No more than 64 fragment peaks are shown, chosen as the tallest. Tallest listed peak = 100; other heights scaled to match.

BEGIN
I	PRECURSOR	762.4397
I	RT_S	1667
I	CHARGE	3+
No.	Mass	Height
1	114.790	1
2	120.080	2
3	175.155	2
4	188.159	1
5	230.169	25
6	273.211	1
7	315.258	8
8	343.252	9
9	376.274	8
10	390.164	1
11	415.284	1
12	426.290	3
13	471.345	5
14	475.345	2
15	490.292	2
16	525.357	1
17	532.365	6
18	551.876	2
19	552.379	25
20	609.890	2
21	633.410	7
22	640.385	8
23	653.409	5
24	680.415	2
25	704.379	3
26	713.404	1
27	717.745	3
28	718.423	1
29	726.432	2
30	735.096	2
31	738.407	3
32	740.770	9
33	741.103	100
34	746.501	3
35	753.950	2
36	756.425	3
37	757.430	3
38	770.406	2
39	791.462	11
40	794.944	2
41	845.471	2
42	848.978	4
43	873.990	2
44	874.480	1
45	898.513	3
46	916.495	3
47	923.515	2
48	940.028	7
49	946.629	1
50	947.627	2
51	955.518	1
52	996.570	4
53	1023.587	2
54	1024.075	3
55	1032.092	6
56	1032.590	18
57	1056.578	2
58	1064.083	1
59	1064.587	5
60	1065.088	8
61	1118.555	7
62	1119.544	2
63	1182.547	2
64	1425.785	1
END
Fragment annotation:
precursor-CH4SO+++: 741.10
y6++: 552.38
intact tag: 230.17
y10++: 791.46
b1: 343.25
b4-CH4SO: 640.39
y1: 376.27
a1: 315.26
y4: 633.41
b8-CH4SO: 1118.56
y3: 532.37
y8++: 653.41
y11++: 848.98
y5: 746.50
b6-CH4SO: 916.50
b2-CH4SO: 426.29
b4: 704.38
y12++: 898.51
precursor-H2O+++: 756.43
b8: 1182.55
b9++: 770.41
b2: 490.29
imm F: 120.08
y2: 475.35
y7++: 609.89
b13++: 955.52
b3-CH4SO: 525.36
Suggested sequence: [+229.1629]-LM[+15.9949]VDFESDK[+229.1629]LTGVK[+229.1629]
Confidence: 0.99
Lower-ranked matches: none close
Precursor mass error: +0.7 ppm
Intensity explained: 68%
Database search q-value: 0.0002
Order not shown by the fragments: F5-E6

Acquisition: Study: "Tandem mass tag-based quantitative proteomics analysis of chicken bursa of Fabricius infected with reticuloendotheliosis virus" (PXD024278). Sample: Gallus gallus. Experimental condition: strain: specific-pathogen-free chicken; material: bursa of Fabricius; fraction: 5. The proteins underwent trypsin digestion. Tandem mass spectra were obtained on Q Exactive Plus by means of HCD fragmentation.